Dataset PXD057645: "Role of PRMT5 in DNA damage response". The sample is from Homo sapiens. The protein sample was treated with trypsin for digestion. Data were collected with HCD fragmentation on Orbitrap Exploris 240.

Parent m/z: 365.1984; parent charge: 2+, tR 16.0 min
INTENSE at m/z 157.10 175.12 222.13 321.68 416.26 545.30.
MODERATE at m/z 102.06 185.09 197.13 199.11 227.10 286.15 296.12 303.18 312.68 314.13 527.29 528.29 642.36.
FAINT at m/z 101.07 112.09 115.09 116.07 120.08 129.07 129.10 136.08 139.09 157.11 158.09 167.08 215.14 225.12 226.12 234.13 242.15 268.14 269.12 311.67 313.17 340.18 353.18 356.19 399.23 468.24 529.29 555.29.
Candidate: [Delta:H(2)C(2)]-ASELGAR (0.85)
PTMs: an acetaldehyde adduct on the N-terminus
Theoretical neutral mass: 728.3817 Da
Error: +0.7 ppm
Backbone bonds with an ion: 4 of 6
Protein's organism: Homo sapiens
Measured neutral mass: 728.382 Da
Ions assigned: 175.12 y1 +R, 303.18 y3 +GA, 416.26 y4 +L, 545.30 y5 +E, 185.09 b2 +[Delta:H(2)C(2)]-AS, 314.13 b3 +E, 157.11 y1-H2O, 158.09 y1-NH3, 286.15 y3-NH3, 399.23 y4-NH3, 527.29 y5-H2O, 167.08 b2-H2O, 296.12 b3-H2O, 157.10 a2, 356.19 precursor-H2O++, 101.07 internal GA-CO, 129.07 internal GA, 242.15 internal LGA, 102.06 imm E, 112.09 imm R-NH3